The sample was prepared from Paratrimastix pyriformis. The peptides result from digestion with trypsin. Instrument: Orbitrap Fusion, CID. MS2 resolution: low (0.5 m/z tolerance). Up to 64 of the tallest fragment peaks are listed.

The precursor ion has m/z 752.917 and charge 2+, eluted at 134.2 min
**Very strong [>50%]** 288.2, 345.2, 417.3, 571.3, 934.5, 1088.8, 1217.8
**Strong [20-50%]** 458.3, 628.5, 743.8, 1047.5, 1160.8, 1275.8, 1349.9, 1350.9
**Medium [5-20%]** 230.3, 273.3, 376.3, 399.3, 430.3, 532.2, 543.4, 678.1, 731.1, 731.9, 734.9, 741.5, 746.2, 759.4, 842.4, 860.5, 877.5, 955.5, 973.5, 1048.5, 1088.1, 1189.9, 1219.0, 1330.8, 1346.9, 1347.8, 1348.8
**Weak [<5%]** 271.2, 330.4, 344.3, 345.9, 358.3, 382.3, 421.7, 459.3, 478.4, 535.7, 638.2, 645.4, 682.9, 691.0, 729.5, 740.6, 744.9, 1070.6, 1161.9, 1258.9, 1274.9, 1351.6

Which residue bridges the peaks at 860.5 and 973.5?
The gap is 113.0, which matches leucine or isoleucine (L/I), residue mass 113.1.

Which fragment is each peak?
288.2: y2, 417.3: y3, 532.2: y4, 645.4: y5, 877.5: y7, 934.5: y8, 1047.5: y9, 1160.8: y10, 345.2: b1, 458.3: b2, 571.3: b3, 628.5: b4, 759.4: b5, 860.5: b6, 973.5: b7, 1217.8: b9, 1330.8: b10, 271.2: y2-17, 399.3: y3-18, 729.5: y6-17, 741.5: b5-18, 955.5: b7-18, 1070.6: b8-18, 430.3: a2, 543.4: a3, 743.8: prec-18^2, 459.3: b2 iso1, 1048.5: y9 iso1, 1161.9: y10 iso1

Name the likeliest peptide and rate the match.
(tmt)-DIIGMTLDEIR
Match probability: 0.99
Other possibilities: nothing close

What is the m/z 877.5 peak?
The peak at m/z 877.5 comes from y7, that is, the last 7 residues (MTLDEIR), charge 1+.

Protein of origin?
Protein ARV (PAPYR_5407, A0ABQ8UI20), residues 447 to 457.

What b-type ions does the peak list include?
b1, b2, b3, b4, b5, b6, b7, b9 and b10.